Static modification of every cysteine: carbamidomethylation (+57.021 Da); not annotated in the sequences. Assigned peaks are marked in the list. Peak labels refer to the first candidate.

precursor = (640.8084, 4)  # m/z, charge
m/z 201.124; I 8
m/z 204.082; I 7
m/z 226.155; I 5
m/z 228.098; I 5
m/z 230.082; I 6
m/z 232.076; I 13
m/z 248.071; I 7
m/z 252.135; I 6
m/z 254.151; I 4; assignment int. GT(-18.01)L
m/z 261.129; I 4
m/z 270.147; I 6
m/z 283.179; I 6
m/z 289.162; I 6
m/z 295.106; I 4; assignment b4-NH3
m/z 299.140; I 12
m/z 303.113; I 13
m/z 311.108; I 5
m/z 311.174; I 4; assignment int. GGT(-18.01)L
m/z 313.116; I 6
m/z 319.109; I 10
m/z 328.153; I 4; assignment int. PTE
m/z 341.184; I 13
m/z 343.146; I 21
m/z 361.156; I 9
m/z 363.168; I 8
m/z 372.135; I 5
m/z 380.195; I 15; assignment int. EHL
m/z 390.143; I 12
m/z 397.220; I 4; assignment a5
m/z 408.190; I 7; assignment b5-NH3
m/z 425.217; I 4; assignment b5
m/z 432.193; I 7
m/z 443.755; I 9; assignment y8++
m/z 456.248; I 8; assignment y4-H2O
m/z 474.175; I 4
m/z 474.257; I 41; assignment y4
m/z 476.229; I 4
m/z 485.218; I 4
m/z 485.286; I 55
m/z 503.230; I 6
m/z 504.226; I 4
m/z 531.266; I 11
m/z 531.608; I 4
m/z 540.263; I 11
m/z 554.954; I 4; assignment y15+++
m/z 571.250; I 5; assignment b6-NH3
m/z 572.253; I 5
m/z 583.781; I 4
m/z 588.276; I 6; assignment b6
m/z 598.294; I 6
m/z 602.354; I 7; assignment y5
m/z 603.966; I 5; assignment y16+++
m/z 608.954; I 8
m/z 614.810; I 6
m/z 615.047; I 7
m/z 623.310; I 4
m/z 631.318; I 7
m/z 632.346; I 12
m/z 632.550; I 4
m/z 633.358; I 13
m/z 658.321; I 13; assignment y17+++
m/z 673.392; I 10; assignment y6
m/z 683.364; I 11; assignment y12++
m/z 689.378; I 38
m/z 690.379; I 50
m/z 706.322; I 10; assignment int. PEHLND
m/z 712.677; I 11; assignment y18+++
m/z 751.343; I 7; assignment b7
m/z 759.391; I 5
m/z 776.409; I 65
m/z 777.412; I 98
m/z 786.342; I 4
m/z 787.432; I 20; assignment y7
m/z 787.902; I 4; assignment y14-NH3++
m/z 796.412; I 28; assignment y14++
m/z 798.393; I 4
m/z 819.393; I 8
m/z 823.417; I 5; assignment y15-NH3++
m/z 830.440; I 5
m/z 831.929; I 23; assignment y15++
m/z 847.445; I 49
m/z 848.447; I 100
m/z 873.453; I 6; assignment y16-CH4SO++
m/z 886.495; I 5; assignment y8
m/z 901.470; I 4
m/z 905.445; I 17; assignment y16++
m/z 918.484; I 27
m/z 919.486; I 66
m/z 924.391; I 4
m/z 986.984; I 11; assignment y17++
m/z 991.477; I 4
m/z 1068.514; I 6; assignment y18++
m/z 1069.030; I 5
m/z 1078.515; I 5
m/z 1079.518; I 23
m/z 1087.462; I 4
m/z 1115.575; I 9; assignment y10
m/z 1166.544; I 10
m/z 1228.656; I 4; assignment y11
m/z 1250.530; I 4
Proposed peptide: NGGT(-18.01)LYYM(+15.99)APEHLNDVNAKPTEK (moderate)
Precursor neutral mass: 2559.204 Da

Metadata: The biological material was derived from Homo sapiens. Recorded for this sample: strain: HEK293T; material: cells; genotype: overexpression of Flag-tagged human RIPK1; treatment: anti-Flag pull-down of Flag-RIPK1; extract: anti-Flag immunoprecipitate, in-gel tryptic digest. Peptides were generated by digestion with trypsin. Peptides were fragmented with HCD and the spectra were recorded on Orbitrap Fusion.